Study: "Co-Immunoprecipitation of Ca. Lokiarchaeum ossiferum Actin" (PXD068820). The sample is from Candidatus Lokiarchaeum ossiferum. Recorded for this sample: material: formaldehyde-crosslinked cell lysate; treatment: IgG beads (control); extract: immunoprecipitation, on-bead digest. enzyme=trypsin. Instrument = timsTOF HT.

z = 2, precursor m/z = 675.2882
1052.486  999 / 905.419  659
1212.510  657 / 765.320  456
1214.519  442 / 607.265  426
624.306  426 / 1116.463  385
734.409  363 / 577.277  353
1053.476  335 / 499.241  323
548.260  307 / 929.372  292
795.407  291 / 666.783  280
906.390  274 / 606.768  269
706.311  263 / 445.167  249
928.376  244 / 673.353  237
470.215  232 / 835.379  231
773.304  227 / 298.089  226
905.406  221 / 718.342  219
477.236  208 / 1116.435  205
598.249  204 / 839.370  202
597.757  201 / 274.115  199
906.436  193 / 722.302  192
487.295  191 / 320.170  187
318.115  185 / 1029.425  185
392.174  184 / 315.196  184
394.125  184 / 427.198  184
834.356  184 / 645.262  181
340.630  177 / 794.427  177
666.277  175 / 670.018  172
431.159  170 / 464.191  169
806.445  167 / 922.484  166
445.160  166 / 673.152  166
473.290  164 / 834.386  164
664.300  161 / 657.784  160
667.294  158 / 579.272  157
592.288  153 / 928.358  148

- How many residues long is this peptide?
  Its length is 10 residues.

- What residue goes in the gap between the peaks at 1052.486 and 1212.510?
  The match is cysteine (C) with carbamidomethylation: gap 160.024, residue mass 160.031.

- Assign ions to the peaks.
  445.167 [b3], 464.191 [y3], 577.277 [y4], 597.757 [y9-H2O++], 598.249 [y9-NH3++], 606.768 [y9++], 666.277 [parent-H2O++], 666.783 [parent-NH3++], 706.311 [y5], 773.304 [b6], 834.386 [y6], 905.419 [y7], 1052.486 [y8], 1212.510 [y9]

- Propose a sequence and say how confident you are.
  HC[Carbamidomethyl]FAQELEC[Carbamidomethyl]R
Chance of being right: 99%

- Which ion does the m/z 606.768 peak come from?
  The identity of the m/z 606.768 peak is y9++: the last 9 residues (CFAQELECR), charge 2+.